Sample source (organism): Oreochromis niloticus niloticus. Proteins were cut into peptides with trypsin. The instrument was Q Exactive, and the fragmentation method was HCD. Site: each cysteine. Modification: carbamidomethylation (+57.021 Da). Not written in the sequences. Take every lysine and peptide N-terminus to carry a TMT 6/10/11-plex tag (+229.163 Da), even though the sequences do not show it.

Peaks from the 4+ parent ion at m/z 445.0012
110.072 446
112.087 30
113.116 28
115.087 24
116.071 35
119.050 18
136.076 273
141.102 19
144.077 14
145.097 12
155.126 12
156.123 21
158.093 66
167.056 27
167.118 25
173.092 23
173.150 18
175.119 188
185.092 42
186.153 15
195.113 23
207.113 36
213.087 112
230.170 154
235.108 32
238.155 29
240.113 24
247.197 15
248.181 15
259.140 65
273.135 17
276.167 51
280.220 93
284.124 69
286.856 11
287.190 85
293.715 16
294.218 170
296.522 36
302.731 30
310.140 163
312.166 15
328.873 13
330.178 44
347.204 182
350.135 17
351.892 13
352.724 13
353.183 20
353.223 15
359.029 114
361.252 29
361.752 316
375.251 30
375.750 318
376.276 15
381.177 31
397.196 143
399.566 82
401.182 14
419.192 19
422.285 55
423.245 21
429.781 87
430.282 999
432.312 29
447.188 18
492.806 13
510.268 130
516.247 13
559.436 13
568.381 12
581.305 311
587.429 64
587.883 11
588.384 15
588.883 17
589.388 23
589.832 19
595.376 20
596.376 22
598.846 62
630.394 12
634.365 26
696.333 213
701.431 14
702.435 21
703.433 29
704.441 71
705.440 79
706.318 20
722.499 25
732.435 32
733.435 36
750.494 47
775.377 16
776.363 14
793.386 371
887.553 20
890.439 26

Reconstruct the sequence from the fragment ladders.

Since the precursor at m/z 445.0012 has charge 4+, its neutral mass is 1775.976 Da.

y series, reading in from the C-terminus, initial value water plus a proton (19.018):
y1 175.119: +156.101 = R
y2 276.167: +101.048 = T
y3 347.204: +71.037 = A
y4 510.268: +163.064 = Y
y5 581.305: +71.037 = A
y6 696.333: +115.028 = D
y7 793.386: +97.053 = P
y8 890.439: +97.053 = P
MH+ exceeds the last y ion by 886.54, corresponding to a gap (residues unknown)

b ions in order from the N-terminus, measured from a proton (1.007):
b1 587.429: +586.422 = K(+229.16) with the terminal +229.16
b2 750.494: +163.065 = Y
b3 887.553: +137.059 = H

The matched peptide reads KYHPPDAYATR and has a calculated mass of 1775.972 Da.

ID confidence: very strong
Fragment assignments:
* 110.072 = imm(H)
* 793.386 = y7
* 375.750 = b2++
* 581.305 = y5
* 136.076 = imm(Y)
* 696.333 = y6
* 175.119 = y1
* 347.204 = y3
* 294.218 = b1++
* 310.140 = PPD internal
* 230.170 = whole tag
* 397.196 = y7++
* 510.268 = y4
* 213.087 = PD internal
* 399.566 = b6+++
* 284.124 = PDA internal
* 158.093 = y1-NH3
* 259.140 = y2-NH3
* 587.429 = b1
* 598.846 = b6++
* 276.167 = y2
* 750.494 = b2
* 330.178 = y3-NH3
* 185.092 = PD-CO internal
* 207.113 = AY-CO internal
* 296.522 = b3+++
* 235.108 = AY internal
* 381.177 = PPDA internal
* 112.087 = imm(R-NH3)
* 890.439 = y8
* 634.365 = b7++
* 722.499 = a2
* 167.118 = PP-CO internal
* 173.092 = AT internal
* 195.113 = PP internal
* 423.245 = b7+++
* 887.553 = b3
* 447.188 = PDAY internal
* 350.135 = DAY internal
* 775.377 = y7-H2O
* 776.363 = y7-NH3
* 492.806 = b4++
* 328.873 = b4+++
* 559.436 = a1
* 145.097 = AT-CO internal